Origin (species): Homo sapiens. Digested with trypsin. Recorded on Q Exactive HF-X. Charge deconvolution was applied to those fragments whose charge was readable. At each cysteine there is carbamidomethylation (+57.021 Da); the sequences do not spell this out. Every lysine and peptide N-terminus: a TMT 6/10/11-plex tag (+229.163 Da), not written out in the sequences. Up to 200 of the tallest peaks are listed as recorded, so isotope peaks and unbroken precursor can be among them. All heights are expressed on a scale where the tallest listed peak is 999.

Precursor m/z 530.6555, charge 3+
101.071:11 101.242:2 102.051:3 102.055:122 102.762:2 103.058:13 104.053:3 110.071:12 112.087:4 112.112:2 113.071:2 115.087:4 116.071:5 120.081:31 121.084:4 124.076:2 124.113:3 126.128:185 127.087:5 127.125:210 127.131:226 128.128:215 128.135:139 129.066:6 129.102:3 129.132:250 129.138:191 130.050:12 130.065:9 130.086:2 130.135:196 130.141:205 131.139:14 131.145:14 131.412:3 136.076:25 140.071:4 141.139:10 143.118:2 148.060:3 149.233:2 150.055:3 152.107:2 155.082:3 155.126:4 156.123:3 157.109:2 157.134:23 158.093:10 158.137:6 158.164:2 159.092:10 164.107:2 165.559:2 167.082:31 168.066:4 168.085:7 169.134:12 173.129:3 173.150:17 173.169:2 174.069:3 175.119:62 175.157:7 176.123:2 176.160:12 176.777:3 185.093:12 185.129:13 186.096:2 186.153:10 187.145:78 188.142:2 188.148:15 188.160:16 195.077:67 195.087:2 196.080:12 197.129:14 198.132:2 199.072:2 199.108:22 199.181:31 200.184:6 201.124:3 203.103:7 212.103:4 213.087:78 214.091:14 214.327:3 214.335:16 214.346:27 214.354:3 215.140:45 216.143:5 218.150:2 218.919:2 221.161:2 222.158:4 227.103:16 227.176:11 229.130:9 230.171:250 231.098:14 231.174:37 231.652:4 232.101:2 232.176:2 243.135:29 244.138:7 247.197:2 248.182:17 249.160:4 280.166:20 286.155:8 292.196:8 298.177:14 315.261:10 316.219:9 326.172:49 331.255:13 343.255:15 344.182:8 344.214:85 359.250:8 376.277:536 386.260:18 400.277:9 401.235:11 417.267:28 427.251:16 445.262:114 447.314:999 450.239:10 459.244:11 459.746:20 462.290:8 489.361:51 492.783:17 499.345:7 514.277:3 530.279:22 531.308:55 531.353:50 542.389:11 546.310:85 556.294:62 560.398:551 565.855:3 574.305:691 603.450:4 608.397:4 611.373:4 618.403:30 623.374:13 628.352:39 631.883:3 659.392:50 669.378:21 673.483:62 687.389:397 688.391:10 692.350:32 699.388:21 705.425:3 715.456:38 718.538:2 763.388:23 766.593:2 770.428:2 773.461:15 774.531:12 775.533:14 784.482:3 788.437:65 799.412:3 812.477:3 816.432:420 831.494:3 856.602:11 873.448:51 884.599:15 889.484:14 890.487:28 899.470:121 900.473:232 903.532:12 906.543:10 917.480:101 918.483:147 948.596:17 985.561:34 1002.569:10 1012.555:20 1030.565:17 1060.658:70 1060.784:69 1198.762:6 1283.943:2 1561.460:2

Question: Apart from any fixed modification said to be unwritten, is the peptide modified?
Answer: Modifications to report: none.

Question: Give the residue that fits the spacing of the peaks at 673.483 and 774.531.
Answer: The separation is 101.048, consistent with threonine (T) at residue mass 101.048.

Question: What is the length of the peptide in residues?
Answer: Residue count: 10.

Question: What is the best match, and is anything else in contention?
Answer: NTELETLLAK
Probability correct: 99%
Competing matches: nothing close

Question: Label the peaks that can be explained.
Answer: 102.055 immonium E, 103.058 immonium E 13C, 126.128 reporter ion, 127.125 reporter ion, 127.131 reporter ion, 128.128 reporter ion, 128.135 reporter ion, 129.132 reporter ion, 129.138 reporter ion, 130.135 reporter ion, 130.141 reporter ion, 131.139 reporter ion, 131.145 reporter ion, 157.134 internal-LA-CO, 158.137 internal-LA-CO 13C, 185.129 internal-LA, 187.145 internal-TL-CO, 188.148 internal-TL-CO 13C, 197.129 internal-TL-H2O, 198.132 internal-TL-H2O 13C, 199.181 internal-LL-CO, 200.184 internal-LL-CO 13C, 203.103 internal-TE-CO, 213.087 internal-TE-H2O, 214.091 internal-TE-H2O 13C, 215.140 internal-TL, 216.143 internal-TL 13C, 227.176 internal-LL, 230.171 tag ion, 231.098 internal-TE, 231.174 tag ion 13C, 232.101 internal-TE 13C, 232.176 tag ion 13C2, 243.135 internal-EL, 244.138 internal-EL 13C, 316.219 a1, 326.172 internal-TEL-H2O, 344.182 internal-TEL, 344.214 b1, 359.250 y1-NH3, 376.277 y1, 417.267 a2, 427.251 b2-H2O, 445.262 b2, 447.314 y2, 542.389 y3-H2O, 546.310 a3, 556.294 b3-H2O, 560.398 y3, 574.305 b3, 659.392 a4, 669.378 b4-H2O, 673.483 y4, 687.389 b4, 688.391 b4 13C, 774.531 y5, 788.437 a5, 799.412 b5-NH3, 816.432 b5, 889.484 a6, 899.470 b6-H2O, 917.480 b6, 1002.569 a7, 1012.555 b7-H2O, 1030.565 b7

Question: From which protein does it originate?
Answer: E3 ubiquitin-protein ligase Midline-1 (MID1, O15344), residues 234 to 243.